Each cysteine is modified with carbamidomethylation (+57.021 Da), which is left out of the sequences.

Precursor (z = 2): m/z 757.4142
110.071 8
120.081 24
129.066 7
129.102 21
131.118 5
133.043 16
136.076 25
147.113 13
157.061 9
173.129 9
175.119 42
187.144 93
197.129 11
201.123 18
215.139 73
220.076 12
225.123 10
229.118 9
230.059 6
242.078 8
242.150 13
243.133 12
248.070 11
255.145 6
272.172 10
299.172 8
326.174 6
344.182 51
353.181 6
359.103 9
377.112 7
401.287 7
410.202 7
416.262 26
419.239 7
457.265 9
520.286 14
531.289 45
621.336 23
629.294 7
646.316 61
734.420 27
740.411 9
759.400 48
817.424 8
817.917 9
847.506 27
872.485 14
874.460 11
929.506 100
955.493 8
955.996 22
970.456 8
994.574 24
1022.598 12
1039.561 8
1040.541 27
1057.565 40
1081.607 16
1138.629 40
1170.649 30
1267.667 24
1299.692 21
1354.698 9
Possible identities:
1. TLELQGLIN(deam)DLQR 0.99
Modifications: deamidation on N9
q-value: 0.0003
From protein: Desmoplakin (DSP, P15924)
Position in protein: 1763-1775
Organism: Homo sapiens
Neutral mass: 1512.814 Da
Order not shown by the fragments: T1-L2, L11-Q12
Peak labels:
* 175.119 = y1
* 187.144 = a2
* 197.129 = b2-H2O
* 201.123 = internal IN(deam)-CO
* 215.139 = b2
* 225.123 = internal LE-H2O
* 229.118 = internal IN(deam)
* 242.150 = internal LQ
* 243.133 = internal LE
* 299.172 = internal LQG
* 326.174 = b3-H2O
* 344.182 = b3
* 416.262 = y3
* 457.265 = b4
* 520.286 = y9-H2O++
* 531.289 = y4
* 629.294 = y5-NH3
* 646.316 = y5
* 759.400 = y6
* 872.485 = y7
* 929.506 = y8
* 1039.561 = y9-H2O
* 1040.541 = y9-NH3
* 1057.565 = y9
* 1170.649 = y10
* 1299.692 = y11

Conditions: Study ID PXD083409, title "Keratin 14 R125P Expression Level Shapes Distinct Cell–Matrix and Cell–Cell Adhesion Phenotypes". The material is from Homo sapiens. The study asks how the expression level of the dominant keratin 14 R125P mutation, which causes epidermolysis bullosa simplex, reshapes the adhesome and matrisome. Integrin adhesion complexes were isolated from isogenic human keratinocyte lines expressing defined ratios of wild-type and mutant K14 and quantified by label-free spectral-count proteomics. Sample conditions: material: integrin adhesion complexes from keratinocytes; time: 72 h culture; extract: DTBP-crosslinked integrin adhesion complex isolation, in-gel trypsin digestion. Proteolytic enzyme: trypsin. Acquisition instrument: Q Exactive HF.